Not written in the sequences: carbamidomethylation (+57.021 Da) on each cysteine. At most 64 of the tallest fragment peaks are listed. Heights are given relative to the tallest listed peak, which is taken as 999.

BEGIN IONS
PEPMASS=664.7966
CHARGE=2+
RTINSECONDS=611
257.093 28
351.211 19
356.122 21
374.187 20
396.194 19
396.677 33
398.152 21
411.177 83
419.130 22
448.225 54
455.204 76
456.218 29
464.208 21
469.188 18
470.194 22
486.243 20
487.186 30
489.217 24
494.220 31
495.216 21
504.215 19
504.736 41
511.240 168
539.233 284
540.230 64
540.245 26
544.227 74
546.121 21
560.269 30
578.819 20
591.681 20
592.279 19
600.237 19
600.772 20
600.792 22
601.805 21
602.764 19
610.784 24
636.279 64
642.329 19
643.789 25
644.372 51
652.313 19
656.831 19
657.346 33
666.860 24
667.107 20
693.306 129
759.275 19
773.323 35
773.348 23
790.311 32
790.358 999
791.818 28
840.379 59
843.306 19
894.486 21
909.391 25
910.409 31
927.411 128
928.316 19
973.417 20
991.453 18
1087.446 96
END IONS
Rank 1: GAICHPGFCPGR
Confidence: high
Not ruled out: none in contention
Mass error: -9.6 ppm
Explained intensity: 64%
Backbone bonds with an ion: 7 of 11
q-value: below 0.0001
Precursor neutral mass: 1327.579 Da
Termini: one end was not made by the enzyme
Residues the ladder does not order: G1-A2, C9-R12
Identified fragments: {"411.177": "int. ICH", "464.208": "y8++", "489.217": "y4", "511.240": "a5", "539.233": "b5", "540.230": "b10-H2O++", "544.227": "y9++", "600.772": "y10++", "636.279": "b6", "693.306": "b7", "773.323": "y7-NH3", "790.358": "y7", "840.379": "b8", "927.411": "y8", "1087.446": "y9"}

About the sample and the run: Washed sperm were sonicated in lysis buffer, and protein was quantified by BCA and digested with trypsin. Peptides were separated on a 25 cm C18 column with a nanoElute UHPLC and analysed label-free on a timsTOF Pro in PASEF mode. Conditions of this sample: organism: Macaca fascicularis; material: sperm. Digestion enzyme: trypsin. Acquired on timsTOF Pro.